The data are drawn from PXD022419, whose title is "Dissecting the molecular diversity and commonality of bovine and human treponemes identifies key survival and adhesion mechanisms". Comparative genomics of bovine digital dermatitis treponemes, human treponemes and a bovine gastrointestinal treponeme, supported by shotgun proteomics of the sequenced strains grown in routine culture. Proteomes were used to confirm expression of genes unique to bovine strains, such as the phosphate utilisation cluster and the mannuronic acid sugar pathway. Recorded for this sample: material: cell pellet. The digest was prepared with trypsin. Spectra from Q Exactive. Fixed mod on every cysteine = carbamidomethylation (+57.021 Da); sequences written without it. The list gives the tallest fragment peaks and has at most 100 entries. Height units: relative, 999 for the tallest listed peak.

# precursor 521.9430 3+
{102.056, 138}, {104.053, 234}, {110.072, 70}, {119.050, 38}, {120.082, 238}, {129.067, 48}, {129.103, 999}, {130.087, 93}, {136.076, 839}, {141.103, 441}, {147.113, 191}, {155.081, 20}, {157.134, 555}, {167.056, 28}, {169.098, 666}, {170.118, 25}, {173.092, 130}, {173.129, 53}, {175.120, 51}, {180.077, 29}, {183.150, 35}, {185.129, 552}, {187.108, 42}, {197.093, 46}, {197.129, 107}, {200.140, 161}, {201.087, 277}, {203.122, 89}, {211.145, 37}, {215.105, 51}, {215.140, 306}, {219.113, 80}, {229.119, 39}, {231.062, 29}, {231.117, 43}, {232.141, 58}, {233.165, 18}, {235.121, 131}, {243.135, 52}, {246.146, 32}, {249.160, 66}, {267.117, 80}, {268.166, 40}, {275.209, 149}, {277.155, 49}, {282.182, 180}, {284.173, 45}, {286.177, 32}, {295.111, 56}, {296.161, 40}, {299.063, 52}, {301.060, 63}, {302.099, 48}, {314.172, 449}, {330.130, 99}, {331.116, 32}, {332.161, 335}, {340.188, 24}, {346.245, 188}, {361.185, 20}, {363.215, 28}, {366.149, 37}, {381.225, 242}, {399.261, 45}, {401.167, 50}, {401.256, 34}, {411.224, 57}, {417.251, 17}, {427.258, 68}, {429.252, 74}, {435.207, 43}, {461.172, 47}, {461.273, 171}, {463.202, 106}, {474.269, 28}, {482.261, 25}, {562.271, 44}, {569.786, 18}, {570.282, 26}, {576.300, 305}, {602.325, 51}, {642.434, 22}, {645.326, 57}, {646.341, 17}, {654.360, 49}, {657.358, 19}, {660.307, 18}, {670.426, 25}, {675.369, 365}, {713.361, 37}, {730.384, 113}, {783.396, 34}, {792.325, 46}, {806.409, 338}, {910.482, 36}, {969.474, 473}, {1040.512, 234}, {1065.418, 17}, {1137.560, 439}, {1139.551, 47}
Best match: LAEIPAYMVDDAKK (99%)
Modified residues: none
Formula: C70H114N16O22S
Calculated monoisotopic mass: 1562.8014 Da
Error: +3.7 ppm
Matched intensity: 80%
Backbone bonds with an ion: 12 of 13
From protein: Elongation factor G (fusA, A0A0B7GY56)
Residues: 197-210
Precursor neutral mass: 1562.807 Da
Fragment ions: Imm-E at 102.056 | Imm-M at 104.053 | y(1)-H2O at 129.103 | y(1)-NH3 at 130.087 | Imm-Y at 136.076 | internal PA-CO at 141.103 | y(1) at 147.113 | a(2) at 157.134 | internal PA at 169.098 | internal AE-CO at 173.092 | internal IP-CO at 183.150 | b(2) at 185.129 | internal VD-CO at 187.108 | internal AK at 200.140 | internal AE at 201.087 | internal MV-CO at 203.122 | internal IP at 211.145 | internal VD at 215.105 | internal EI-CO at 215.140 | internal DD at 231.062 | internal MV at 231.117 | internal EI at 243.135 | internal YM-CO at 267.117 | y(2) at 275.209 | internal IPA at 282.182 | a(3) at 286.177 | internal YM at 295.111 | b(3)-H2O at 296.161 | internal DDA at 302.099 | b(3) at 314.172 | internal VDD at 330.130 | internal PAY at 332.161 | internal EIP at 340.188 | y(3) at 346.245 | internal AYM at 366.149 | a(4) at 399.261 | internal VDDA at 401.167 | internal AEIP at 411.224 | b(4) at 427.258 | internal MVDD at 461.172 | y(4) at 461.273 | internal PAYM at 463.202 | internal PAYMV at 562.271 | y(5) at 576.300 | y(6)-H2O at 657.358 | y(6) at 675.369 | y(7) at 806.409 | y(8) at 969.474 | y(9) at 1040.512 | y(10) at 1137.560